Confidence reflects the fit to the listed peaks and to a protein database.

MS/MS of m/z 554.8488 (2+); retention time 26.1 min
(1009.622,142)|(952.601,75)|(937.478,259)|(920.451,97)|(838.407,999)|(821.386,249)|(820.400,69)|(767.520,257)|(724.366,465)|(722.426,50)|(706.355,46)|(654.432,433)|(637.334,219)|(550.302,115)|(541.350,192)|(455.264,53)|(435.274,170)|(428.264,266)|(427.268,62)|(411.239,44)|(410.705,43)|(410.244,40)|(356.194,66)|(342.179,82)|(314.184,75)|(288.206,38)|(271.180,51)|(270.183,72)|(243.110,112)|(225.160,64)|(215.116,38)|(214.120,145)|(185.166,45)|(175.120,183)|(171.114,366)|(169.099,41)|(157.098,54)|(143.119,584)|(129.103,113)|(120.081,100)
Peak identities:
y1 175.12
y4 428.26
y5 541.35
y6 654.43
y7 767.52
y10 952.60
y11 1009.62
b2 157.10
b3 214.12
b5 342.18
b6 455.26
y3-NH3 314.18
y4-NH3 411.24
a2 129.10
a6 427.27
internal GGGA 243.11
Leading candidate: VGGGAILLPGVR, probability 99%
Error: +6.0 ppm
Bond coverage: 8 of 11
Source protein: Bacterial transferase hexapeptide (Six repeats) (DEACI_0261, A0A8S0Y1M0)
Species: Acididesulfobacillus acetoxydans
Likely also present: GLVNSSDFLR/2 at m/z 554.29, with b2 171.11, b3 270.18, y2 288.21, y3 435.27, y4 550.30, y5 637.33, y6 724.37, y7 838.41, y8 937.48

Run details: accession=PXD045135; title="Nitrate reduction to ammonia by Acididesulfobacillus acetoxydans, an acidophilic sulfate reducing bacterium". Sample from Acididesulfobacillus acetoxydans. Enzyme: trypsin. Fragment spectra were generated by HCD and measured on Orbitrap Exploris 480.